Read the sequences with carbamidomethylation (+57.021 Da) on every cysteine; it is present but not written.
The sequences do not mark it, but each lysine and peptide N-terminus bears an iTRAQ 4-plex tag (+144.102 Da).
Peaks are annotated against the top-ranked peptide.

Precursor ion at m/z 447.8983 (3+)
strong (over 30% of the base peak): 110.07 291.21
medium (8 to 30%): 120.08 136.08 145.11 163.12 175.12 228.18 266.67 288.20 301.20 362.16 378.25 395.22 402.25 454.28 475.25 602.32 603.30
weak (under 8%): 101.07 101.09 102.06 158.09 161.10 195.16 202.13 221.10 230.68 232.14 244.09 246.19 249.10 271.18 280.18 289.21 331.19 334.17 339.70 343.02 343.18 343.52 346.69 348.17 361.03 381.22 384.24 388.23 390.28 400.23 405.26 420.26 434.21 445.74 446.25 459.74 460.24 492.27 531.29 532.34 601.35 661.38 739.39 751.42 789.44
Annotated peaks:
| m/z | ion |
|---|---|
| 101.07 | Imm-Q |
| 102.06 | Imm-E |
| 110.07 | Imm-H |
| 145.11 | cleaved tag |
| 158.09 | y(1)-NH3 |
| 175.12 | y(1) |
| 202.13 | b(1) |
| 271.18 | y(2)-NH3 |
| 288.20 | y(2) |
| 334.17 | a(2) |
| 362.16 | b(2) |
| 475.25 | b(3) |
| 531.29 | y(4) |
| 602.32 | y(5) |
| 603.30 | b(4) |
| 739.39 | y(6) |
Candidate: GCLQHANELR - 99%
Modifications: only the fixed ones; Molecular formula: C52[13C]3H92N19[15N]O17S; Mass error: -0.8 ppm; Backbone bonds with an ion: 8 of 9; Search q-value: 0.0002; Measured neutral mass: 1340.673 Da; Order not fixed by the main ion series: N7-E8

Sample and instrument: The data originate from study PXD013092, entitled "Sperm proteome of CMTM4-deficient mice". The material is from Mus musculus. Sample conditions: material: sperm; itraq mix: Cmtm4 knockout and wild type. The protease used was trypsin. These spectra were measured on Q Exactive.